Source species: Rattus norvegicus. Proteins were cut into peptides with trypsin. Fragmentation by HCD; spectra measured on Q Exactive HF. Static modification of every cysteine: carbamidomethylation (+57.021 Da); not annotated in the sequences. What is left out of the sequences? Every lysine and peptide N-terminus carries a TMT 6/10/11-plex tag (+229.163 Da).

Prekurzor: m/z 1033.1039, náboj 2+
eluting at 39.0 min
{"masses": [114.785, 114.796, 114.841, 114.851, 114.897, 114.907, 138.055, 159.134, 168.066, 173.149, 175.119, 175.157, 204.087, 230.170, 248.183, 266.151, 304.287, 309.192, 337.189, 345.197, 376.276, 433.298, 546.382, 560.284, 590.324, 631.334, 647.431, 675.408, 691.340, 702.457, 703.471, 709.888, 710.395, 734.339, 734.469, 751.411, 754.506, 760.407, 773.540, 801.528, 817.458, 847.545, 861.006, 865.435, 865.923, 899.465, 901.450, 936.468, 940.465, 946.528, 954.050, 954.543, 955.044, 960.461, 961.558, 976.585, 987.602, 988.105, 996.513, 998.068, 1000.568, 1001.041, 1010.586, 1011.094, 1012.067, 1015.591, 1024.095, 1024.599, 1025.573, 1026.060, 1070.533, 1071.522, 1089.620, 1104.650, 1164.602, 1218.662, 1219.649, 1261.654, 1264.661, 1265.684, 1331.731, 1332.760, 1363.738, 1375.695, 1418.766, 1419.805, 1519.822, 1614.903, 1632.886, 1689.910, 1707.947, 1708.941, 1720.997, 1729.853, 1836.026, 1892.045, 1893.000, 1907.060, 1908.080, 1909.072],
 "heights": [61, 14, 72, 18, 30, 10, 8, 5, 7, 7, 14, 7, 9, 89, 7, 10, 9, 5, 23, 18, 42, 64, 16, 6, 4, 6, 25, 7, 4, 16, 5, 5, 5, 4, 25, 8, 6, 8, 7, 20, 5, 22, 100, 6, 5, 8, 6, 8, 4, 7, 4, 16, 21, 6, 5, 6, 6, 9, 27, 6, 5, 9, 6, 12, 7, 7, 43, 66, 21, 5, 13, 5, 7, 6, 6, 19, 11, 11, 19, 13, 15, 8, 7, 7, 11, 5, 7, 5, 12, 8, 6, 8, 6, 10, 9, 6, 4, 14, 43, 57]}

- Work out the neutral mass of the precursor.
  Evaluating 2 × (m/z − 1.00728) gives 2064.193 Da.

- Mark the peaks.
  y1 +K = 376.28; y2 +G = 433.30; y3 +L = 546.38; y4 +T = 647.43; y5 +S = 734.47; y6 +L = 847.55; y7 +E = 976.59; y8 +Q = 1104.65; y9 +C = 1264.66; y10 +V = 1363.74; y11 +K = 1721.00; y11(2+) = 861.01; b1 +D = 345.20; b2 +K = 702.46; b3 +V = 801.53; b4 +C = 961.56; b5 +Q = 1089.62; b6 +E = 1218.66; b7 +L = 1331.73; b8 +S = 1418.77; b8(2+) = 709.89; b9 +T = 1519.82; b9(2+) = 760.41; b10 +L = 1632.89; b11 +G = 1689.91; b9-H2O(2+) = 751.41; b10-H2O = 1614.90; a3 = 773.54; precursor-H2O(2+) = 1024.10; precursor-NH3(2+) = 1024.60; intact tag = 230.17; b8(2+) M+1 = 710.40

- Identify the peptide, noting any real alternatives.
  DKVCQELSTLGK
Assignment confidence: 99%

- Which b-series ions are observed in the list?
  b1, b2, b3, b4, b5, b6, b7, b8, b9, b10 and b11.